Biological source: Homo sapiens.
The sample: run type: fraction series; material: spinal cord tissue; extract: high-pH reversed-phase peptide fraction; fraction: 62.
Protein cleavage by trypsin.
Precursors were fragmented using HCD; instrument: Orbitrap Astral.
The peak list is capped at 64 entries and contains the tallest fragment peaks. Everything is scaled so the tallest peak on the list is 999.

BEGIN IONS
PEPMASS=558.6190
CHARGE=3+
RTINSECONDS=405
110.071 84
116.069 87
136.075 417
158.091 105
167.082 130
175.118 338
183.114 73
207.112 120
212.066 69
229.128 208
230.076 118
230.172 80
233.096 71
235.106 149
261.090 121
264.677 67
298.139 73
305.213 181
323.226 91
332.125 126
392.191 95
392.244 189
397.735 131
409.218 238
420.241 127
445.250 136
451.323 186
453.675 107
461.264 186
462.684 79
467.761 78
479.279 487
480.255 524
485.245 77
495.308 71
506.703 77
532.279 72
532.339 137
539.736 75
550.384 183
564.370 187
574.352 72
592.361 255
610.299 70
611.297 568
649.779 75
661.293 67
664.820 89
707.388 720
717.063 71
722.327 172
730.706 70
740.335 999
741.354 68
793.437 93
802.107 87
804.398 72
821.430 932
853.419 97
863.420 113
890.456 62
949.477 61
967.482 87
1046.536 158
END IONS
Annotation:
ion	m/z
Y immonium	136.08
y1-NH3+	158.09
y1+	175.12
internal AY-CO	207.11
y2-NH3+	229.13
internal DN	230.08
internal EM-CO	233.10
internal AY	235.11
internal EM	261.09
tag ion	305.21
internal EMA	332.13
y3-NH3+	392.19
b1+	392.24
y3+	409.22
b2-H2O+	461.26
b2+	479.28
y4+	480.26
a3+	564.37
b3-H2O+	574.35
b3+	592.36
y5+	611.30
b4+	707.39
y6-H2O+	722.33
y6+	740.34
a5+	793.44
b5-NH3+	804.40
b5+	821.43
y7+	853.42
b7-NH3+	1046.54
Interpretation: (+304.21)-SSLDNIEMAYAR
How sure: very strong
Other candidates: none
Error: -3.8 ppm | Protein: Nuclear pore complex protein Nup93 (NUP93, Q8N1F7) | Observed mass: 1672.835 Da